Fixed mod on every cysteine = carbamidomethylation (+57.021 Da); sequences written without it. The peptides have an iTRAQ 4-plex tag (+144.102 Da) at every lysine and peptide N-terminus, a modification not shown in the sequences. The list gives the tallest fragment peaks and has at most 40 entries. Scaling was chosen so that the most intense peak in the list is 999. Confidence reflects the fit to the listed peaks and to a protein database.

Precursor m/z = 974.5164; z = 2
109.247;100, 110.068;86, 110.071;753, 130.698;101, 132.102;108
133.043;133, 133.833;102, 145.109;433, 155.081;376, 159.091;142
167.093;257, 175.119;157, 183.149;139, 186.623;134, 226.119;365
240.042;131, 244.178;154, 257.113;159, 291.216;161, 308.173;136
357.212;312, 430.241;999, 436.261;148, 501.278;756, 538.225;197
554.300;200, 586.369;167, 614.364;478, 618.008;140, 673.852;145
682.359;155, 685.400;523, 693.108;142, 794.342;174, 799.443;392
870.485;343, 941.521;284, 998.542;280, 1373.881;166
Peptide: VADALANAAGHLDDLPGAL - 0.99
PTMs: only the fixed ones; Theoretical neutral mass: 1947.0183 Da; Precursor mass error: -0.0 ppm; Explained intensity: 71%; Backbone bonds with an ion: 12 of 18; Residues whose order the peaks leave open: A2-D3, H11-D13, D14-L15, P16-A18
Assignments:
110.07,immonium H
132.10,y1
145.11,intact tag
155.08,internal PG
226.12,internal PGA
244.18,b1
308.17,internal GHL
357.21,y4
430.24,b3
501.28,b4
586.37,a5
614.36,b5
673.85,b13-NH3++
682.36,b13++
685.40,b6
799.44,b7
870.49,b8
941.52,b9
998.54,b10

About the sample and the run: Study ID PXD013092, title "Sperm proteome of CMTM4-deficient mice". Sample: Mus musculus. The sample: material: sperm; itraq mix: Cmtm4 knockout and wild type. Proteolysis: trypsin. Note that the instrument was Q Exactive.